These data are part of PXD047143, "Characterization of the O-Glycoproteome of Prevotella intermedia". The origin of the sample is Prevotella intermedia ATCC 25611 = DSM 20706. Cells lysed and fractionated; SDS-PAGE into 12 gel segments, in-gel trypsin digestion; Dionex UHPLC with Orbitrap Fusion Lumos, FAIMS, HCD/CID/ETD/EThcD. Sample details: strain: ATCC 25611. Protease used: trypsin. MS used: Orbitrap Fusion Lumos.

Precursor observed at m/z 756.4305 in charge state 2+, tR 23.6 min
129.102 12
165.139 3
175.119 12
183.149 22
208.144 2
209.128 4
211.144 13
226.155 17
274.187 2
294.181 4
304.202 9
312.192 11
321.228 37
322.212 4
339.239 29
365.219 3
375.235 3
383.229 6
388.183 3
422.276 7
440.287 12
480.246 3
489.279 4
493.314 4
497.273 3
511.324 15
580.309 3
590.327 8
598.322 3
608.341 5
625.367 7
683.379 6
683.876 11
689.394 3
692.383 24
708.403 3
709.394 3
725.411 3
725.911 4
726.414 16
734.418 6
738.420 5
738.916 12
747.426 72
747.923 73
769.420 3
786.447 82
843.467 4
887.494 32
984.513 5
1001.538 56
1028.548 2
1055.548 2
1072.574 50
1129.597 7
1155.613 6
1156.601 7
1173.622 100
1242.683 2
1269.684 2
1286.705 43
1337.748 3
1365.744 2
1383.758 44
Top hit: KPITANTPVTNTVR, probability 99%
Modified residues: none
Formula: C65H114N20O21
Precursor error: -0.2 ppm
Peak assignments:
129.102 12 ?
165.139 3 ?
175.119 12 y1
183.149 22 int(PI-CO)
208.144 2 b2-H2O
209.128 4 b2-NH3
211.144 13 int(PI)
226.155 17 b2
274.187 2 y2
294.181 4 int(PIT-H2O)
304.202 9 ?
312.192 11 int(PIT)
321.228 37 b3-H2O
322.212 4 b3-NH3
339.239 29 b3
365.219 3 ?
375.235 3 y3
383.229 6 int(PITA)
388.183 3 int(TANT)
422.276 7 b4-H2O
440.287 12 b4
480.246 3 ?
489.279 4 y4
493.314 4 b5-H2O
497.273 3 int(PITAN)
511.324 15 b5
580.309 3 ?
590.327 8 y5
598.322 3 int(PITANT)
608.341 5 b6-NH3
625.367 7 b6
683.379 6 y13-H2O^2+
683.876 11 y13-NH3^2+
689.394 3 y6
692.383 24 y13^2+
708.403 3 b7-H2O
709.394 3 b7-NH3
725.411 3 ?
725.911 4 ?
726.414 16 b7
734.418 6 ?
738.420 5 ?
738.916 12 ?
747.426 72 prec-H2O^2+
747.923 73 prec-NH3^2+
769.420 3 y7-NH3
786.447 82 y7
843.467 4 ?
887.494 32 y8
984.513 5 y9-NH3
1001.538 56 y9
1028.548 2 ?
1055.548 2 y10-NH3
1072.574 50 y10
1129.597 7 ?
1155.613 6 y11-H2O
1156.601 7 y11-NH3
1173.622 100 y11
1242.683 2 ?
1269.684 2 y12-NH3
1286.705 43 y12
1337.748 3 b13
1365.744 2 y13-H2O
1383.758 44 y13